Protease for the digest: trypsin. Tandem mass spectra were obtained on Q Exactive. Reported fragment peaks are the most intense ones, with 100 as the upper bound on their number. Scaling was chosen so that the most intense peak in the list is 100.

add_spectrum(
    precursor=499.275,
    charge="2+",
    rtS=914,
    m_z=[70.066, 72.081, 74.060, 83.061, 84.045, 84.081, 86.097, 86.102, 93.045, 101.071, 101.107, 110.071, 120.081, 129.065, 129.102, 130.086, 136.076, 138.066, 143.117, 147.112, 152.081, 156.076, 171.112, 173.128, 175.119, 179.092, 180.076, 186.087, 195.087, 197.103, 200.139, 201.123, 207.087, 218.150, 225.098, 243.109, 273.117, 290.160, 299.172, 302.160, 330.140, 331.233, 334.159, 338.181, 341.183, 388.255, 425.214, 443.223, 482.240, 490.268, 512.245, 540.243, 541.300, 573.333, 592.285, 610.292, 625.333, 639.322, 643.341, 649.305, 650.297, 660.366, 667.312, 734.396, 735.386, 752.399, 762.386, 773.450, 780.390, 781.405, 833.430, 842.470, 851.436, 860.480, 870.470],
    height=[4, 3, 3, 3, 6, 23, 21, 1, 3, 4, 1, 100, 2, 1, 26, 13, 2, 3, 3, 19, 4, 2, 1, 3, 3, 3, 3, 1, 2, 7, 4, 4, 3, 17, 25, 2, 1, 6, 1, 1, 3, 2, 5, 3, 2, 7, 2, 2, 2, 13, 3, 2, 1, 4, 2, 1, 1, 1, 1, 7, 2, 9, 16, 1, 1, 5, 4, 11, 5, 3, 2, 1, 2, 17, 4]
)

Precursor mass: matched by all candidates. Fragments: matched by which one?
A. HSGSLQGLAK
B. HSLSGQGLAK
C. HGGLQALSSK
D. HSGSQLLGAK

Candidate B, HSLSGQGLAK. Matches (b and y ions) = 13 for A, 17 for B, 4 for C and 9 for D.

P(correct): 99%
Marked peaks: 147.112 [y1], 218.150 [y2], 331.233 [y3], 388.255 [y4], 573.333 [y6], 660.366 [y7], 773.450 [y8], 860.480 [y9], 225.098 [b2], 338.181 [b3], 425.214 [b4], 482.240 [b5], 610.292 [b6], 667.312 [b7], 334.159 [b7^2], 780.390 [b8], 851.436 [b9], 129.102 [y1-H2O], 130.086 [y1-NH3], 200.139 [y2-H2O], 201.123 [y2-NH3], 643.341 [y7-NH3], 842.470 [y9-H2O], 207.087 [b2-H2O], 592.285 [b6-H2O], 649.305 [b7-H2O], 762.386 [b8-H2O], 833.430 [b9-H2O], 197.103 [a2], 639.322 [a7], 752.399 [a8], 490.268 [precursor-H2O^2], 143.117 [int GL-CO], 171.112 [int GL], 186.087 [int GQ], 243.109 [int GQG], 273.117 [int SGQ], 299.172 [int QGL], 330.140 [int SGQG], 84.045 [immonium Q-NH3], 84.081 [immonium K-NH3], 86.097 [immonium L/I], 101.071 [immonium Q], 101.107 [immonium K], 110.071 [immonium H]